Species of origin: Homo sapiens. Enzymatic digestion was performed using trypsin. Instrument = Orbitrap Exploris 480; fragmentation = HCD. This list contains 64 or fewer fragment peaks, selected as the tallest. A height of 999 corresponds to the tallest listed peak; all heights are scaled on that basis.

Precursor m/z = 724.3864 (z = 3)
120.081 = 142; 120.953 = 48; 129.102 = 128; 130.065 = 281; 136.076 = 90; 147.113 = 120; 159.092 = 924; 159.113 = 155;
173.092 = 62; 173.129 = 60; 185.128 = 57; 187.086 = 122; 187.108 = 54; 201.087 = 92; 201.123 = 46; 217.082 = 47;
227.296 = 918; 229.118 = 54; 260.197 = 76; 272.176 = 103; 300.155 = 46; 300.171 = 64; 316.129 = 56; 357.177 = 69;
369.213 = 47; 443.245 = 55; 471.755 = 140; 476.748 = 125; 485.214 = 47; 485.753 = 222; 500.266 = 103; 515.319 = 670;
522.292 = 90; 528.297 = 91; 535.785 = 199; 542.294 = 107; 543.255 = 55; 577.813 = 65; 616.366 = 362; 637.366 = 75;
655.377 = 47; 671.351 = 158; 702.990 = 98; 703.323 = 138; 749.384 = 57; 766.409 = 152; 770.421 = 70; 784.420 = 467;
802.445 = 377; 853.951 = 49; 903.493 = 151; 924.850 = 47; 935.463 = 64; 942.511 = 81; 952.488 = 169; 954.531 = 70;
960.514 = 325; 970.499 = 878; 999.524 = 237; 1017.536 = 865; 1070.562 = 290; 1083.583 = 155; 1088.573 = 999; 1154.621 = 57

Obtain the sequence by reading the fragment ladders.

The precursor appears at m/z 724.3864 with charge 3+; its neutral mass is 2170.137 Da.

The y series goes from the C-terminus, and its starting value is water plus a proton (19.018):
y1 147.113: +128.095 = K
y2 260.197: +113.084 = L/I
y(n) 515.319: +255.122 = a gap, left open
y(n) 616.366: +101.047 = T
y(n) 802.445: +186.079 = W
y(n) 903.493: +101.048 = T
y(n) 960.514: +57.021 = G
y(n) 1017.536: +57.022 = G
y(n) 1088.573: +71.037 = A
Gap between the last y ion and the whole peptide (MH+): 1082.57 = a gap, left open

Beginning at a proton (1.007), read the b ions from the N-terminus:
b2 201.087: +200.080 = a gap (could be A + E, or C + P, in either order)
b3 300.155: +99.068 = V
b5 542.294: +242.139 = a gap (could be E + L/I, or K + N, in either order)
b6 655.377: +113.083 = L/I
b7 784.420: +129.043 = E
b8 970.499: +186.079 = W
b9 1083.583: +113.084 = L/I
b10 1154.621: +71.038 = A

The steps fix <gap 200.080>V<gap 242.139>LEWLAGGTWT<gap 255.122>LK, where a mass stands for residues that they leave open. Read L as L or I.

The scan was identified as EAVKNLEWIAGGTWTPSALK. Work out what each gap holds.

EA weighs 200.080, for the gap of 200.080.
KN weighs 242.138, for the gap of 242.139.
PSA weighs 255.122, for the gap of 255.122.
The peptide's calculated mass is 2170.142 Da.

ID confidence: 0.99
Assignments: {"129.102": "y1-H2O+", "147.113": "y1+", "159.092": "immonium W", "173.092": "a2+", "185.128": "internal-IA", "201.087": "b2+", "201.123": "y4-NH3++", "260.197": "y2+", "300.155": "b3+", "300.171": "y6-NH3++", "316.129": "internal-EW", "357.177": "internal-NLE", "369.213": "internal-PSAL", "443.245": "y8-H2O++", "471.755": "y9-H2O++", "476.748": "b8-H2O++", "485.753": "b8++", "500.266": "y10-H2O++", "515.319": "y5+", "535.785": "y11-H2O++", "542.294": "b5+", "543.255": "internal-NLEW", "577.813": "b10++", "616.366": "y6+", "637.366": "b6-H2O+", "655.377": "b6+", "766.409": "b7-H2O+", "784.420": "b7+", "802.445": "y7+", "903.493": "y8+", "942.511": "y9-H2O+", "952.488": "b8-H2O+", "960.514": "y9+", "970.499": "b8+", "999.524": "y10-H2O+", "1017.536": "y10+", "1070.562": "y11-H2O+", "1083.583": "b9+", "1088.573": "y11+", "1154.621": "b10+"}